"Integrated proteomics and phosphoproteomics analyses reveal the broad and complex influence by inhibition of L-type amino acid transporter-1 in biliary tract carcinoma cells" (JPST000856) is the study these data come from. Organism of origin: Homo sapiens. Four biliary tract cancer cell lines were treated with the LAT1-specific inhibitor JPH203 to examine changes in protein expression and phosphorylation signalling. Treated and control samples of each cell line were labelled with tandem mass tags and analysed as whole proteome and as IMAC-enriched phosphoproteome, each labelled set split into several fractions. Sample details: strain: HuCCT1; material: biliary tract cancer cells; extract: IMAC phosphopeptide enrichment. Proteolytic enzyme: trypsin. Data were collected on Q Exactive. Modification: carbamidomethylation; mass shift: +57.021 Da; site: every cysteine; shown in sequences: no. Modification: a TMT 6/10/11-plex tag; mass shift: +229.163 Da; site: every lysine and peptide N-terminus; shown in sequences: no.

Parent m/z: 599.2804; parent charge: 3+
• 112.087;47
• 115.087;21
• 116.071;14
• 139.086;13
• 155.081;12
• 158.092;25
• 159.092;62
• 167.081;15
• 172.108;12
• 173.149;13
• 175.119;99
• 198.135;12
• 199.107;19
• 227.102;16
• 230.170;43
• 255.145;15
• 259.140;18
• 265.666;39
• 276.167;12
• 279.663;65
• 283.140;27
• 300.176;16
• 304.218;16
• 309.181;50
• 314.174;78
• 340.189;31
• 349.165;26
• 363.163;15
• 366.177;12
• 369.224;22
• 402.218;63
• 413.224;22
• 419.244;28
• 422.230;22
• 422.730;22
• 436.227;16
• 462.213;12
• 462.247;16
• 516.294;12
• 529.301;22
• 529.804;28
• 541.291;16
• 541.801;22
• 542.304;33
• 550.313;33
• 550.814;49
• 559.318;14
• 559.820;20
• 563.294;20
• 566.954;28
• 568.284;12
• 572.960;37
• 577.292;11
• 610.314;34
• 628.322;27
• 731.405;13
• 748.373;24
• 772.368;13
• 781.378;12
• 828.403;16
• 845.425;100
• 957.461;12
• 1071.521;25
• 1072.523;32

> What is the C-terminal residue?
R (arginine).

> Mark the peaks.
175.119 is y1 +R | 276.167 is y2 +T | 462.247 is y3 +W | 563.294 is y4 +T | 748.373 is y6 +GQ | 845.425 is y7 +P | 1071.521 is y9 +PE | 402.218 is b2 +GD | 279.663 is b3^2+ +R | 363.163 is b4^2+ +S[Phospho] | 158.092 is y1-17 | 259.140 is y2-17 | 366.177 is y6-17^2+ | 828.403 is y7-17 | 541.291 is b3-17 | 314.174 is b4-98^2+ | 568.284 is b9-98^2+ | 283.140 is PGQ internal | 112.087 is immonium R-17 | 159.092 is immonium W | 230.170 is cleaved tag | 1072.523 is y9 13C

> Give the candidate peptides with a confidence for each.
GDRS[Phospho]PEPGQTWTR
Estimated confidence: 0.99

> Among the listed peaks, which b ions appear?
b2, b3 and b4.

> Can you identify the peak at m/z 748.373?
For m/z 748.373, the assignment is y6: the last 6 residues (GQTWTR), charge 1+.

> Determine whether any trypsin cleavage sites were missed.
Missed sites: 1, after R3.

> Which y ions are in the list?
y1, y2, y3, y4, y6, y7 and y9.